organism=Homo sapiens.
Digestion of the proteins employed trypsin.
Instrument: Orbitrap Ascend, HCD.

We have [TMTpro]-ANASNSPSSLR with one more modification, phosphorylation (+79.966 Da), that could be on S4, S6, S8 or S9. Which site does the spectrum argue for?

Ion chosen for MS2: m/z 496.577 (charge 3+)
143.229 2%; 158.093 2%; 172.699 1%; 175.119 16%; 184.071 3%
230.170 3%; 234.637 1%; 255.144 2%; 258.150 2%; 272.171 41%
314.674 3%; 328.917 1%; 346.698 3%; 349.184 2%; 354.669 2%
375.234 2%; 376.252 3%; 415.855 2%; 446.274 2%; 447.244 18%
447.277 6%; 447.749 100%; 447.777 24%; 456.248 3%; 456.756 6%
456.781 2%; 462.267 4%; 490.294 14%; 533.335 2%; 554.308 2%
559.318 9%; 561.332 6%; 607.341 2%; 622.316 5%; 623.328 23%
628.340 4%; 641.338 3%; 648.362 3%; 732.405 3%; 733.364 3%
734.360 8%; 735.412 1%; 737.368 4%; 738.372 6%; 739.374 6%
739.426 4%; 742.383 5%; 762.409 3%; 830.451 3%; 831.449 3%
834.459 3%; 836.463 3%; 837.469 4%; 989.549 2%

So it is S6: [TMTpro]-ANASNS[Phospho]PSSLR. The fragment evidence, b4 at 648.362 and b5 at 762.409, agrees with S6 but not with S4. Compatible with y4 at 462.267 and y5 at 559.318: S6. Not compatible: S8. With the modification on S6 there is a fit to y3 at 375.234, y4 at 462.267 and y5 at 559.318; with it on S9 there is not.

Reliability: 0.99
Assignments: 158.093 y1-17 | 175.119 y1 | 314.674 y6-98(2+) | 375.234 y3 | 376.252 b1 | 462.267 y4 | 490.294 b2 | 533.335 a3 | 559.318 y5 | 561.332 b3 | 628.340 y6-98 | 648.362 b4 | 742.383 y7-98 | 762.409 b5